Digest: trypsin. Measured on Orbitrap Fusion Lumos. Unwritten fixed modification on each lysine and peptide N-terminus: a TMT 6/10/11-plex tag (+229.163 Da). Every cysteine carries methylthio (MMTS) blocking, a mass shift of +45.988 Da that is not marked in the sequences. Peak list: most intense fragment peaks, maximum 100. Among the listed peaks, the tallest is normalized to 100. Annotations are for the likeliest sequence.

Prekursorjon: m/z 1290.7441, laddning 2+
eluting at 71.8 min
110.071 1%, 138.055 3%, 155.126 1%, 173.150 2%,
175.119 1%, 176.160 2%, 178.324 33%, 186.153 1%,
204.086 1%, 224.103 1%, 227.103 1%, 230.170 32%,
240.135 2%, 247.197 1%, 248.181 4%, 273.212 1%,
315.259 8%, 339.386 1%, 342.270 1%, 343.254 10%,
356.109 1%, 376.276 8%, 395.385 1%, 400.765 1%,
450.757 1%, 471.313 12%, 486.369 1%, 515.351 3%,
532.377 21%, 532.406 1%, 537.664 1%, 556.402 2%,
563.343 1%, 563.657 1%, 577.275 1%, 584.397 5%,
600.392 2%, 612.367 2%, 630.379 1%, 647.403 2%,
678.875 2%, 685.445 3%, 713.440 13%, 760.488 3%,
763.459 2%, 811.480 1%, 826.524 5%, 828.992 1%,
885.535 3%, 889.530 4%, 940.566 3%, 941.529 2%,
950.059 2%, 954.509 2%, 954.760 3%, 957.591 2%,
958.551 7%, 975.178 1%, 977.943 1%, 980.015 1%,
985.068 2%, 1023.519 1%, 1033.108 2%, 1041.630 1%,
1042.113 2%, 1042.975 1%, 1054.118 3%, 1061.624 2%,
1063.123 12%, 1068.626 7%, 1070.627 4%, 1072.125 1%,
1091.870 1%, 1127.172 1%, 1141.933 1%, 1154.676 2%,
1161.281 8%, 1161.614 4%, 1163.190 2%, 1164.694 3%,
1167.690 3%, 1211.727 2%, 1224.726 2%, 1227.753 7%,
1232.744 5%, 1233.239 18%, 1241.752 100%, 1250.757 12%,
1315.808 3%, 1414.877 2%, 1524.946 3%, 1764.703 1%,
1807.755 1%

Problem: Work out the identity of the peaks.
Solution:
mz,ion
376.276,y1
532.377,y2
647.403,y3
760.488,y4
889.530,y5
343.254,b1
471.313,b2
584.397,b3
713.440,b4
826.524,b5
940.566,b6
1068.626,b7
1167.690,b8
1524.946,b9
515.351,y2-NH3
630.379,y3-NH3
958.551,y6-H3PO4
1315.808,y7-H3PO4
1414.877,y8-H3PO4
828.992,y10-H3PO4++
885.535,y11-H3PO4++
950.059,y12-H3PO4++
1070.627,y14-H3PO4++
1054.118,b14-H3PO4++
315.259,a1
556.402,a3
685.445,a4
1241.752,p-H3PO4++
230.170,whole tag

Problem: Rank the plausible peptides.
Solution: IQLELNQVKS(ph)EIDRK (99%)

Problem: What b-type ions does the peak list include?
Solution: b1, b2, b3, b4, b5, b6, b7, b8 and b9.

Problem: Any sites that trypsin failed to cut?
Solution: It contains 2, located after K9 and R14.